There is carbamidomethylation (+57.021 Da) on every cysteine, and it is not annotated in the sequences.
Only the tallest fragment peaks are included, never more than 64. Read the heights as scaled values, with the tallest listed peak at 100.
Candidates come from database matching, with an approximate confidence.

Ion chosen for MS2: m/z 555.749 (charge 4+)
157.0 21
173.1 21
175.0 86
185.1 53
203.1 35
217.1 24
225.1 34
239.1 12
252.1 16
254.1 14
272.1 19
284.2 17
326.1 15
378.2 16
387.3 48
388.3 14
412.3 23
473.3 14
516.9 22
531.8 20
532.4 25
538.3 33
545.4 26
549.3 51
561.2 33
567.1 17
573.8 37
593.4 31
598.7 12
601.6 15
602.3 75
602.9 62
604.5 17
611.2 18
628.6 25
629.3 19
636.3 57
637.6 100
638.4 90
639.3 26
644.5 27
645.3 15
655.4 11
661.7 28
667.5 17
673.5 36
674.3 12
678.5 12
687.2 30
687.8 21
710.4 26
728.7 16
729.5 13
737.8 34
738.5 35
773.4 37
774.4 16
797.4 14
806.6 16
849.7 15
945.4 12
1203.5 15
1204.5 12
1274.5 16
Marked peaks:
* 637.6 = y13^2
* 175.0 = a2
* 602.3 = y12^2
* 636.3 = y5
* 185.1 = y1
* 549.3 = y4
* 387.3 = y6^2
* 573.8 = y11^2
* 773.4 = y6
* 673.5 = y20^3
* 203.1 = b2
* 737.8 = y15^2
* 687.2 = y14^2
* 644.5 = y19^3
* 545.4 = y10^2
* 412.3 = y3
* 516.9 = y9^2
* 272.1 = b3-H2O
* 284.2 = y2
* 567.1 = y17^3
* 806.6 = y16^2
* 774.4 = y6 iso1
* 1274.5 = y13
* 1203.5 = y12
* 797.4 = y16-H2O^2
* 473.3 = y8^2
* 678.5 = y14-H2O^2
* 945.4 = y8
* 1204.5 = y12 iso1
Match: DSSTMSHTVAGGGSGDHSHQVR(+10.01)
P(correct): 99%
Molecular formula: C80[13C]6H136N28[15N]4O35S
Share of listed intensity explained: 54%
Bond coverage: 18 of 21
From protein: Protein kinase C iota type (PRKCI, P41743)
Observed mass: 2218.967 Da
Residues the ladder does not order: D1-S2, T4-M5, G15-D16

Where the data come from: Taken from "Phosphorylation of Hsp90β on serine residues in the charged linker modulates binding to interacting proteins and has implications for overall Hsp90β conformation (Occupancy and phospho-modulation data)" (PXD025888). organism=Homo sapiens. Acquired on Orbitrap Fusion. MS2 resolution: low (0.5 m/z tolerance).